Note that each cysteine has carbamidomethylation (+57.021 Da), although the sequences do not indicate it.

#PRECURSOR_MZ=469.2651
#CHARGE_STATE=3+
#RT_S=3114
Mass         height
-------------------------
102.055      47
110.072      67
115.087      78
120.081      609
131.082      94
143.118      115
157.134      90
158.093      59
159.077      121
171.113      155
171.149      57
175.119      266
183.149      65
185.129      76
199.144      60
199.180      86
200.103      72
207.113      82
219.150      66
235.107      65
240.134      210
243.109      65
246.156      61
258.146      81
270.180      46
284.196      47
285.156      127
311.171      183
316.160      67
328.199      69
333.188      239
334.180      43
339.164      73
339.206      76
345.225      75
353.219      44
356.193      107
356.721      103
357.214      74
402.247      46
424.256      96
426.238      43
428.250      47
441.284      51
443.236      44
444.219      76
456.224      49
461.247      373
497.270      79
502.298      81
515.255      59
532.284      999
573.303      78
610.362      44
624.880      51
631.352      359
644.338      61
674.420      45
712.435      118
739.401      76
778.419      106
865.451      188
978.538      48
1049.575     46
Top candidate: ASVVALSFVAQSAR (confidence 99%)
Formula: C62H104N18O19 | Calculated monoisotopic mass: 1404.7725 Da | Precursor mass error: +0.7 ppm | Matched intensity: 71% | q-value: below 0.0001 | Source protein: Putative citrate synthase 2 (FRAAL0109, Q0RUF1) | Neutral mass: 1404.773 Da | Residues the ladder does not order: A1-S2
Annotated peaks: y1 at 175.119; y2 at 246.156; y3 at 333.188; y4 at 461.247; y5 at 532.284; y6 at 631.352; y7 at 778.419; y8 at 865.451; y9 at 978.538; y10 at 1049.575; b2 at 159.077; b3 at 258.146; b4 at 357.214; b5 at 428.250; y1-17 at 158.093; y3-17 at 316.160; y4-18 at 443.236; y4-17 at 444.219; y5-17 at 515.255; b3-18 at 240.134; b4-18 at 339.206; b7-18 at 610.362; a2 at 131.082; internal-VA-28 at 143.118; internal-AL-28 at 157.134; internal-VA at 171.113; internal-VV-28 at 171.149; internal-AL at 185.129; internal-VV at 199.144; internal-AQ at 200.103; internal-SF-28 at 207.113; internal-SF at 235.107; internal-VVA at 270.180; internal-VAL at 284.196; immonium F at 120.081

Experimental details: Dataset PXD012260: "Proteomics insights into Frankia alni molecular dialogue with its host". The sample is from Frankia alni ACN14a. Digested with trypsin. Note that the instrument was Q Exactive.